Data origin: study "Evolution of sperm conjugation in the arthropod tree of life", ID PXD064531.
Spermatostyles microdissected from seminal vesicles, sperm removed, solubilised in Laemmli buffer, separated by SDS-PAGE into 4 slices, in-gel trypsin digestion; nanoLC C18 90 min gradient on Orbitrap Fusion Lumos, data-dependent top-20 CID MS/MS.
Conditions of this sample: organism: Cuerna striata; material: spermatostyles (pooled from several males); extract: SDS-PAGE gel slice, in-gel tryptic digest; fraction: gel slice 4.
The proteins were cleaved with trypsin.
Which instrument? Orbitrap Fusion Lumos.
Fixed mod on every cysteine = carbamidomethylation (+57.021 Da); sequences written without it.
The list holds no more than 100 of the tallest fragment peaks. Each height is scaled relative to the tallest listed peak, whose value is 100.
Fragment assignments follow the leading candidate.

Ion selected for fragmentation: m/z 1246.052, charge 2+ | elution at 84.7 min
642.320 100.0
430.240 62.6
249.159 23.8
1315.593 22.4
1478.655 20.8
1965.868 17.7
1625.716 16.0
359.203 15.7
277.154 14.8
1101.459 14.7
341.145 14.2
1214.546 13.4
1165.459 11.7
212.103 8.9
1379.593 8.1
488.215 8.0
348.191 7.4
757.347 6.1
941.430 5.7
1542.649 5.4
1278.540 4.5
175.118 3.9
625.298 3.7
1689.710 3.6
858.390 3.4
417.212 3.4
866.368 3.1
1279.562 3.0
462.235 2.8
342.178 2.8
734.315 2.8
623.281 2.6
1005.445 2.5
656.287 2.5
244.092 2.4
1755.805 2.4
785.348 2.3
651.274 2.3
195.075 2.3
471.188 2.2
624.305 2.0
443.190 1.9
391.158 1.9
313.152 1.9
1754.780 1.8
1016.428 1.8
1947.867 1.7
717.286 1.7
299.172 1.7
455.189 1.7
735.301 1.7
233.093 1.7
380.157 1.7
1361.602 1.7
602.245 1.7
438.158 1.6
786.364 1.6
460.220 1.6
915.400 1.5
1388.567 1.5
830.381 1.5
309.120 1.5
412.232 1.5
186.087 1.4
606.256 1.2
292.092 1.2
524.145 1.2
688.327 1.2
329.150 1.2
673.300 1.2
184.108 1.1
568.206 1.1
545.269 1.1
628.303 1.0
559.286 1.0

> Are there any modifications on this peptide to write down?
Yes. Present: oxidation on M13.

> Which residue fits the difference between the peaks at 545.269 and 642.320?
That is a gap of 97.051, so it matches proline (P) (residue mass 97.053).

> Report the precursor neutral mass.
From (m/z − 1.00728) × 2 we get 2490.089 Da.

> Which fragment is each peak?
175.118 -> y1 +R, 359.203 -> y3 +PS, 430.240 -> y4 +A, 545.269 -> y5 +D, 642.320 -> y6 +P, 757.347 -> y7 +D, 858.390 -> y8 +T, 1165.459 -> y10 +CM(ox), 1278.540 -> y11 +L, 1379.593 -> y12 +T, 1542.649 -> y13 +Y, 1689.710 -> y14 +F, 277.154 -> b2 +YI, 348.191 -> b3 +A, 462.235 -> b4 +N, 559.286 -> b5 +P, 342.178 -> y3-NH3, 412.232 -> y4-H2O, 624.305 -> y6-H2O, 625.298 -> y6-NH3, 941.430 -> y9-CH4SO, 1101.459 -> y10-CH4SO, 1214.546 -> y11-CH4SO, 1315.593 -> y12-CH4SO, 1478.655 -> y13-CH4SO, 1625.716 -> y14-CH4SO, 1965.868 -> y17-CH4SO, 785.348 -> b7-NH3, 249.159 -> a2, 184.108 -> NP-CO internal, 186.087 -> AN internal, 212.103 -> NP internal, 244.092 -> NE internal, 299.172 -> IAN internal, 341.145 -> PNE internal, 391.158 -> NEF internal, 455.189 -> NPNE internal, 488.215 -> PNEF internal, 524.145 -> CM(ox)TD internal, 651.274 -> PNEFY internal

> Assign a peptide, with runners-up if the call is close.
YIANPNEFYTLCM(ox)TDPDAPSR
Confidence: 99%
Competing matches: none

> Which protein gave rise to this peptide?
Phosphatidylethanolamine-binding protein (g.11373, A0A1B6FZA6, Cuerna arida), residues 91 to 111 (not unique: other genes encoding it, 1).

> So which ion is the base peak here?
m/z 642.320 is due to y6, that is, the last 6 residues (PDAPSR), charge 1+.

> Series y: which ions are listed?
y1, y3, y4, y5, y6, y7, y8, y10, y11, y12, y13 and y14.

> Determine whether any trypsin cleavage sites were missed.
The peptide contains none.